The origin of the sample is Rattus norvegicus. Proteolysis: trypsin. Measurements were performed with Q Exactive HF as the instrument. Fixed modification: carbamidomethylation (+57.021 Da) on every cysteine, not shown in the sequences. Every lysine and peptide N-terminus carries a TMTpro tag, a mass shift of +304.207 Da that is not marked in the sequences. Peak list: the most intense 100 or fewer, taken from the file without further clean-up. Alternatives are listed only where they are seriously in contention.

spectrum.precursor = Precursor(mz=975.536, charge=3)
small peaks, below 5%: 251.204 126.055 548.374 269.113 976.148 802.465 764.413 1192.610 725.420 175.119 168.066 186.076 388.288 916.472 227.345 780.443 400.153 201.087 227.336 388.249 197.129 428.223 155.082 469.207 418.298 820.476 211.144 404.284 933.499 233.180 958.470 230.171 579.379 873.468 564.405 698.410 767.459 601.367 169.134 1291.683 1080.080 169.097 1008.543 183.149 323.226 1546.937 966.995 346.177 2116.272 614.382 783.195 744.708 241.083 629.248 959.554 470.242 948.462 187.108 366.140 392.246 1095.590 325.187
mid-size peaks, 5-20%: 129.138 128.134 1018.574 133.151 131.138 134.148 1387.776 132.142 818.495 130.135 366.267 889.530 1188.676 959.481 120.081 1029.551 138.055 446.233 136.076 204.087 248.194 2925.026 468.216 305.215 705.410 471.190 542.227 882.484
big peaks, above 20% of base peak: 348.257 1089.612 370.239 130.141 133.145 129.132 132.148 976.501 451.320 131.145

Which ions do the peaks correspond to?
* 451.32 = y1 +K
* 579.38 = y2 +Q
* 767.46 = y4 +ST
* 882.48 = y5 +D
* 1029.55 = y6 +F
* 1192.61 = y7 +Y
* 1291.68 = y8 +V
* 404.28 = b1 +V
* 705.41 = b4 +TAE
* 818.50 = b5 +I
* 889.53 = b6 +A
* 1018.57 = b7 +E
* 1089.61 = b8 +A
* 1188.68 = b9 +V
* 1387.78 = b11 +QA
* 548.37 = a3
* 120.08 = imm. F
* 136.08 = imm. Y
* 305.22 = whole tag
* 128.13 = reporter
* 129.13 = reporter
* 129.14 = reporter
* 130.14 = reporter
* 130.14 = reporter
* 131.14 = reporter
* 131.15 = reporter
* 132.14 = reporter
* 132.15 = reporter
* 133.15 = reporter
* 133.15 = reporter
* 134.15 = reporter

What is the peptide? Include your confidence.
1) VTAEIAEAVQAFVVYFDSTQK - 0.99